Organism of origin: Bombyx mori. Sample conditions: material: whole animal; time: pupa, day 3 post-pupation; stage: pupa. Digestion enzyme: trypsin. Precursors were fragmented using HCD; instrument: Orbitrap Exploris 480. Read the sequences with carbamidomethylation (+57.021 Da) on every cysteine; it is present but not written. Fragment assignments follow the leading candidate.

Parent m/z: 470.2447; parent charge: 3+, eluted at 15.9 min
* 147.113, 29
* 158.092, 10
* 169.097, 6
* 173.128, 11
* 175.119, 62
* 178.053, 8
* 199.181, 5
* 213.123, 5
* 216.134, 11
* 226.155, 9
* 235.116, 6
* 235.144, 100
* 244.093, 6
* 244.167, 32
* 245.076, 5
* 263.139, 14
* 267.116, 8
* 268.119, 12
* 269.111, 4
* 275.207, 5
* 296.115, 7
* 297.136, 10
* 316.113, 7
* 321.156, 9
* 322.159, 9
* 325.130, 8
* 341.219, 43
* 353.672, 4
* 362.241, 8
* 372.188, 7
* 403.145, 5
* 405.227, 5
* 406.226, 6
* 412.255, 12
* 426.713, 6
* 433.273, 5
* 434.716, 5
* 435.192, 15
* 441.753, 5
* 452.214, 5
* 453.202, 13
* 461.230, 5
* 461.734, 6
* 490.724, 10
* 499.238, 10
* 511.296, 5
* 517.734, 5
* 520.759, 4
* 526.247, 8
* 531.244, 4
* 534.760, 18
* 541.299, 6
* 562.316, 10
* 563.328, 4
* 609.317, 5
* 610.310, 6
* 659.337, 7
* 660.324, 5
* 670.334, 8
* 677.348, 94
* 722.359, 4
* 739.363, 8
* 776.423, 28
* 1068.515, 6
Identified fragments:
| m/z | ion |
|---|---|
| 147.113 | y1 |
| 226.155 | y2-H2O |
| 244.167 | y2 |
| 341.219 | y3 |
| 412.255 | y4 |
| 434.716 | b7^2 |
| 490.724 | b8-NH3^2 |
| 499.238 | b8^2 |
| 511.296 | b4 |
| 526.247 | b9-NH3^2 |
| 534.760 | b9^2 |
| 541.299 | y5 |
| 670.334 | y6 |
| 722.359 | b6-NH3 |
| 1068.515 | b9 |
Possible sequences:
1. RKPENNEEAPPK (99%)
Mods: none; Molecular formula: C59H97N19O21; Precursor mass error: +1.2 ppm; Intensity explained: 25%; Bonds covered: 7 of 11; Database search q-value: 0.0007; Protein's organism: Bombyx mori; Order not shown by the fragments: R1-E4